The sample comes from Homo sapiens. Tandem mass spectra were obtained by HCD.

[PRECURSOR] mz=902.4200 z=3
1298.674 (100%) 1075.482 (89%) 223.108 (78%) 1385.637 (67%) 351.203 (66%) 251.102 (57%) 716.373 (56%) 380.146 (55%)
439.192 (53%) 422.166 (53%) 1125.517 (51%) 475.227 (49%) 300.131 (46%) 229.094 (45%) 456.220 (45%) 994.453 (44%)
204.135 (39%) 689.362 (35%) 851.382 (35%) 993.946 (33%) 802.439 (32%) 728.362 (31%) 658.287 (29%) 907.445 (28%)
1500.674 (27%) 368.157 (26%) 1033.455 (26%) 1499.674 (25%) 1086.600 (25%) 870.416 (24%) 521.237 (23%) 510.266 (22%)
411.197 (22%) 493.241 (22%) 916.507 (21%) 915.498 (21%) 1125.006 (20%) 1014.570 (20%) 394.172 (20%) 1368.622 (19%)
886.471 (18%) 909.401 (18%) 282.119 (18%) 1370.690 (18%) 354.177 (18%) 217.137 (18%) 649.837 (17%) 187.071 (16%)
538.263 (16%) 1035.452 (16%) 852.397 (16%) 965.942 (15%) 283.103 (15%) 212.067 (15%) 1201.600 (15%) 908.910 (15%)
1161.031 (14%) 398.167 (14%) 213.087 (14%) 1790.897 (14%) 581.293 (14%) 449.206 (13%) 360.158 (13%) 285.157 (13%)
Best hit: GVNNAVYGIDAMNPSSRDDFTEFGK at M+1 - high, 90%
Modified residues: none
Theoretical neutral mass: 2703.2235 Da
Bonds covered: 10 of 24
Neutral mass: 2704.238 Da (M+1 peak)
Stretches of unproven order: G1-A5, G8-D10, A11-M12, P14-D19, T21-E22, G24-K25
Fragment assignments:
mz,ion
204.135,y2
285.157,int NAV
300.131,int NNA
351.203,y3
368.157,b4-NH3
439.192,b5-NH3
449.206,int YGID
456.220,b5
538.263,b6-NH3
581.293,y5
728.362,y6
851.382,y15^2
993.946,y18^2
994.453,y18^2 iso1
1075.482,y19^2
1125.006,y20^2
1125.517,y20^2 iso1
1385.637,y12
1499.674,y13
1500.674,y13 iso1